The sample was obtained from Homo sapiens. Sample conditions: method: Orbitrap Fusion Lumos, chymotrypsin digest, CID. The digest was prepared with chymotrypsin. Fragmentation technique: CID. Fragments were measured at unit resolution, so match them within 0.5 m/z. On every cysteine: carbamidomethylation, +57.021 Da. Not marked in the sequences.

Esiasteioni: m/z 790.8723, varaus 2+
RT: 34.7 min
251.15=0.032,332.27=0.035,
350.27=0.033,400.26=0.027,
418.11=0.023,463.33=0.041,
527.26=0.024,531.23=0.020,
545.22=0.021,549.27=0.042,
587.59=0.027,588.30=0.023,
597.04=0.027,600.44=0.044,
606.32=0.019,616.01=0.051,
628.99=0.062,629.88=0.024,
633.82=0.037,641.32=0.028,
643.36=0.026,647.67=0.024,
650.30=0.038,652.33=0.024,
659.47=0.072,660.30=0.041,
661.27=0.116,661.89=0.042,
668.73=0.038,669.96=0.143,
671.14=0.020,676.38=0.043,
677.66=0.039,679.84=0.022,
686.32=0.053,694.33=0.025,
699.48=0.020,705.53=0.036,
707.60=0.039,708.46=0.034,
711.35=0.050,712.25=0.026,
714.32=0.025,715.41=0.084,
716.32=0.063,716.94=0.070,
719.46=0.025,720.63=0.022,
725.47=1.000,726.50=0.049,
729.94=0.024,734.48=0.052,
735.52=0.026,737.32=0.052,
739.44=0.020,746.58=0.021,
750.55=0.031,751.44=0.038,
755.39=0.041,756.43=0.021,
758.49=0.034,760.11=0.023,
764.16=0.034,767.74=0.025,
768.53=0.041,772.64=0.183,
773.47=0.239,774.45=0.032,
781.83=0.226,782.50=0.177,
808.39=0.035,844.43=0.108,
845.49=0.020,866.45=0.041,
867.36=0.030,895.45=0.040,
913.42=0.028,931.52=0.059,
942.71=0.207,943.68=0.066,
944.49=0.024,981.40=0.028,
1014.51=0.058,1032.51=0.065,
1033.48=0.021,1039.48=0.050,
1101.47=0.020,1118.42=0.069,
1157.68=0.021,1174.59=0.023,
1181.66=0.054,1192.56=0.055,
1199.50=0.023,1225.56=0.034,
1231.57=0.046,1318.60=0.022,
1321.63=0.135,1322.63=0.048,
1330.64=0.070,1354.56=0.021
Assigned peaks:
- 549.27: y4
- 650.30: y5 +T
- 737.32: y6 +S
- 866.45: y7 +E
- 981.40: y8 +N(deam)
- 1118.42: y9 +H
- 1231.57: y10 +I
- 1330.64: y11 +V
- 251.15: b2 +HL
- 350.27: b3 +V
- 463.33: b4 +I
- 600.44: b5 +H
- 715.41: b6 +N(deam)
- 844.43: b7 +E
- 931.52: b8 +S
- 1032.51: b9 +T
- 1192.56: b10 +C
- 1321.63: b11 +E
- 661.27: b11^2
- 725.47: b12^2 +Q
- 531.23: y4-H2O
- 1101.47: y9-NH3
- 332.27: b3-H2O
- 913.42: b8-H2O
- 1014.51: b9-H2O
- 1174.59: b10-H2O
- 781.83: precursor-H2O^2
- 845.49: b7 iso1
- 1033.48: b9 iso1
- 1322.63: b11 iso1
Best candidate: HLVIHN(deam)ESTCEQL (almost certain, 98%)
Modifications: deamidation on N6
Elemental formula: C66H105N19O24S
Calculated monoisotopic mass: 1579.7301 Da
Mass error: -0.0 ppm
Share of listed intensity explained: 46%
Bonds covered: 11 of 12
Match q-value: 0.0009
Source protein: Angiotensinogen (AGT, P01019)
Protein positions: 33-45